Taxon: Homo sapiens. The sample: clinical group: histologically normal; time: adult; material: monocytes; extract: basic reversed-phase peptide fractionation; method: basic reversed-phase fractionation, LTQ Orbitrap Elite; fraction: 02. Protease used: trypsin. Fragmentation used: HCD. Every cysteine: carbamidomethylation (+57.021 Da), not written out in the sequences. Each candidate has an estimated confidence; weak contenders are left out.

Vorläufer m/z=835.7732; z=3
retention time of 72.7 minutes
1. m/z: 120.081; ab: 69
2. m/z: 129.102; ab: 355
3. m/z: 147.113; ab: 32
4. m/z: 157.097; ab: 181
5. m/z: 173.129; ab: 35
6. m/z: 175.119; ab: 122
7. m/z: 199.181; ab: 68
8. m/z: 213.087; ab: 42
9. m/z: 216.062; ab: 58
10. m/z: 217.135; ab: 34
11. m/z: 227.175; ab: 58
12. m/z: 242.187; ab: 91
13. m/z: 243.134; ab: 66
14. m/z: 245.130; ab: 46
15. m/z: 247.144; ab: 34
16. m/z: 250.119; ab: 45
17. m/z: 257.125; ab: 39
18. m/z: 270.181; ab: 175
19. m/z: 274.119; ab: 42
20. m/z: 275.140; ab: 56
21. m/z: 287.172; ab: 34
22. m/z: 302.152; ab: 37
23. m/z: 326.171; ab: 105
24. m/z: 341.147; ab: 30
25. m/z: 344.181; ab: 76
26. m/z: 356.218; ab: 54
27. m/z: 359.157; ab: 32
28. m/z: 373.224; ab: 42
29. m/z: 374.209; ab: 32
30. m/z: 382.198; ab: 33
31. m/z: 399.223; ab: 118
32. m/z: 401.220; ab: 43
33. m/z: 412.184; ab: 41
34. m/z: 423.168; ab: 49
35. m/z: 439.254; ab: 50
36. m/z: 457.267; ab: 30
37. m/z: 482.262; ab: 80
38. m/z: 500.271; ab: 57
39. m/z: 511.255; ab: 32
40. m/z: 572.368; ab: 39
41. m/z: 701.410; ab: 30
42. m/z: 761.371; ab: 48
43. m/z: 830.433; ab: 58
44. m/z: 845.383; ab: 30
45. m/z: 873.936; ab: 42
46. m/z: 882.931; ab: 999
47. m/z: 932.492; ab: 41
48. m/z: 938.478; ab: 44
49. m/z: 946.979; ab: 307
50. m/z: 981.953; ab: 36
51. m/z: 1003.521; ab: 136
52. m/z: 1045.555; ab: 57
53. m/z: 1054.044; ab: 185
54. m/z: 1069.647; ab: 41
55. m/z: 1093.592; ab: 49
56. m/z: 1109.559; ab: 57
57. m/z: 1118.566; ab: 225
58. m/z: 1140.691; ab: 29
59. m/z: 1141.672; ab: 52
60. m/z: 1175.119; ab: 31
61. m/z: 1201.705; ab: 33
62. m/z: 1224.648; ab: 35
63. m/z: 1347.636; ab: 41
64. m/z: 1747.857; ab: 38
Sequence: [Carbamyl]-LIETLKPFGVFEEEEELQRR
How sure: firm, 99%
Modified residues: carbamylation on the N-terminus
Chemical formula: C112H177N29O36
Precursor error: +2.7 ppm
Share of listed intensity explained: 72%
Backbone bonds with an ion: 10 of 19
Protein match: Poly(A) polymerase alpha (PAPOLA, P51003)
Taxon: Homo sapiens
Neutral mass: 2504.298 Da
Order taken from the database: P7-V10, F11-E15, L17-R19
Annotation: 120.081 imm. F, 129.102 a1, 157.097 b1, 175.119 y1, 217.135 int(PF-CO), 242.187 a2, 243.134 int(IE), 245.130 int(PF), 247.144 int(VF), 270.181 b2, 302.152 int(PFG), 326.171 int(IET-H2O), 344.181 int(IET), 373.224 int(KPF), 399.223 b3, 401.220 int(PFGV), 457.267 int(IETL), 482.262 b4-H2O, 500.271 b4, 572.368 y4, 701.410 y5, 882.931 y14 2+, 946.979 y15 2+, 1003.521 y16 2+, 1054.044 y17 2+, 1109.559 y18-H2O 2+, 1118.566 y18 2+, 1141.672 b10, 1175.119 y19 2+